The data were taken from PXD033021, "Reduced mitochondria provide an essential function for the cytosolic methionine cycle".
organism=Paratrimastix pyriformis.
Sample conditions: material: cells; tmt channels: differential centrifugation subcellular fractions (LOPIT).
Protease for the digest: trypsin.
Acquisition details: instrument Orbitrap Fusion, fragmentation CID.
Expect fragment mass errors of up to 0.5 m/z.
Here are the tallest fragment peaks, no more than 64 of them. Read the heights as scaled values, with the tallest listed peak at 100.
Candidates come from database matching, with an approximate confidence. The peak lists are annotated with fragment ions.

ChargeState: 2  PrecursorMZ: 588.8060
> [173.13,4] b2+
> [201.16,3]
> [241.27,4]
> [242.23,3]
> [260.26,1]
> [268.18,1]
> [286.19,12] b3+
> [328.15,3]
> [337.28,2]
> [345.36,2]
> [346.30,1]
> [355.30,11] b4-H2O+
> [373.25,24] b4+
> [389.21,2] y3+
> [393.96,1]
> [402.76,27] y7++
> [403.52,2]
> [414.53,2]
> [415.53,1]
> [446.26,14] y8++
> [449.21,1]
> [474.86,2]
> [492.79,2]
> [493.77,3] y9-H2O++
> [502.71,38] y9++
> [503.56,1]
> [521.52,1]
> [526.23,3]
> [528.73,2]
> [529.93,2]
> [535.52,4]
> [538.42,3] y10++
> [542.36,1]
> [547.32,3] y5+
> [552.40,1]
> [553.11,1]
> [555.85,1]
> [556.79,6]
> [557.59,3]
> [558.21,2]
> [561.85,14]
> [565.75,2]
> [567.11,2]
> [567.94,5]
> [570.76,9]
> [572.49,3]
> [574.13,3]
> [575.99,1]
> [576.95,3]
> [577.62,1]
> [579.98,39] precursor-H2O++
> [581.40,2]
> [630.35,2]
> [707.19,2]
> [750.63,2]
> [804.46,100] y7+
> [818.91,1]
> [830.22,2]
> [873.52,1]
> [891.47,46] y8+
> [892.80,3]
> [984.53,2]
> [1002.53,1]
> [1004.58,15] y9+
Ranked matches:
1. TALSPC[+57.0215]GTITR (99%)
Mods: carbamidomethylation on C6 | Calculated monoisotopic mass: 1175.5969 Da | Matched intensity: 73% | Backbone bonds with an ion: 6 of 10 | Protein's organism: Paratrimastix pyriformis | Residues the ladder does not order: P5-C6, G7-T8, I9-R11